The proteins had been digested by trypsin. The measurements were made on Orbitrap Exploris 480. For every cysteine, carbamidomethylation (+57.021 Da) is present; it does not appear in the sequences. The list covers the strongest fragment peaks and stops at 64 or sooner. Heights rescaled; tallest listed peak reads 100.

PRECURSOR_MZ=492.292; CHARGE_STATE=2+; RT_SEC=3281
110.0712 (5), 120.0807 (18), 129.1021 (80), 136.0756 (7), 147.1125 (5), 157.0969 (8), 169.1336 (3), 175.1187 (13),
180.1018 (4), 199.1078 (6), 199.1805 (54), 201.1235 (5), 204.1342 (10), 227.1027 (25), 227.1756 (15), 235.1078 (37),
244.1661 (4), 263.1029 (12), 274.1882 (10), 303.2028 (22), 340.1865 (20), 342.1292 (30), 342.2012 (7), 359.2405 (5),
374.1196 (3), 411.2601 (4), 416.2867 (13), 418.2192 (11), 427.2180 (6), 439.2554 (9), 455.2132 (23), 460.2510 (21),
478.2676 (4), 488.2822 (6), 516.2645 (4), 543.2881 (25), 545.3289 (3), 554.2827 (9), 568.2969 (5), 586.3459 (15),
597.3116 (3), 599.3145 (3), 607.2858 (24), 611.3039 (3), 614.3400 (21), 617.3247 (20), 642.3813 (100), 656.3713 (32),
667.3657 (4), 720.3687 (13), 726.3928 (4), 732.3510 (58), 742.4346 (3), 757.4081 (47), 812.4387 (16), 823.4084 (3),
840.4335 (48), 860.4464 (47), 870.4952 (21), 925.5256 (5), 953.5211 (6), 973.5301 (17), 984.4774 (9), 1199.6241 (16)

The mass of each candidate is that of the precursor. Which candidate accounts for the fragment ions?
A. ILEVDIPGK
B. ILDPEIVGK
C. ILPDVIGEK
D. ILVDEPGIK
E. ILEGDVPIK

Option B. b and y ions matched in the spectrum: 5 for A, 12 for B, 6 for C, 5 for D and 4 for E.

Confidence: firm
Matched peaks:
- 129.1021: y1-H2O
- 147.1125: y1
- 199.1805: a2
- 204.1342: y2
- 227.1756: b2
- 303.2028: y3
- 340.1865: int. PEI
- 342.1292: int. DPE
- 342.2012: b3
- 411.2601: a4
- 416.2867: y4
- 439.2554: b4
- 455.2132: int. LDPE
- 545.3289: y5
- 568.2969: b5
- 642.3813: y6
- 757.4081: y7
- 870.4952: y8